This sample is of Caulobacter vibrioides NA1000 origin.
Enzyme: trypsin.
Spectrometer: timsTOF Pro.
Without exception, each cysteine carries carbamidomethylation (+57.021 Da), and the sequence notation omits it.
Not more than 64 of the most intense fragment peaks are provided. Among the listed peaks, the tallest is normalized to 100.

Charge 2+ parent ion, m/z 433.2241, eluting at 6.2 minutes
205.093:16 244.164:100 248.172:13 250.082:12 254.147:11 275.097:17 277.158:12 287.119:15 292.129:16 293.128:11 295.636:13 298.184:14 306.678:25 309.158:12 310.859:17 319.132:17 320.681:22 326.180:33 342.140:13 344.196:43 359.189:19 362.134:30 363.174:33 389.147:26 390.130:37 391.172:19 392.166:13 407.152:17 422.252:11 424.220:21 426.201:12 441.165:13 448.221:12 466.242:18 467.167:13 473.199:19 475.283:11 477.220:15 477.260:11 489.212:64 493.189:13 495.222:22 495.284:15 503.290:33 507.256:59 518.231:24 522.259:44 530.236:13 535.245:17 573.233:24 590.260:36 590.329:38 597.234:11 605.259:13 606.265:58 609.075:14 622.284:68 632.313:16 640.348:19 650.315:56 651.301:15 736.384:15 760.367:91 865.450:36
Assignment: SKQYDPK
Probability correct: 0.85
Not ruled out: other (0.15)
Modified residues: none | Molecular formula: C38H60N10O13 | Theoretical neutral mass: 864.4341 Da | Precursor mass error: -0.6 ppm | Explained intensity: 30% | Bonds covered: 4 of 6 | Source protein: GT1-family glycosyltransferase (CCNA_00469, A0A0H3C3T2) | Protein's organism: Caulobacter vibrioides | Observed mass: 864.434 Da
Assigned peaks:
244.164  y2
326.180  b3-H2O
344.196  b3
359.189  y3
424.220  prec-H2O++
507.256  b4
522.259  y4
605.259  b5-NH3
622.284  b5
632.313  y5-H2O
650.315  y5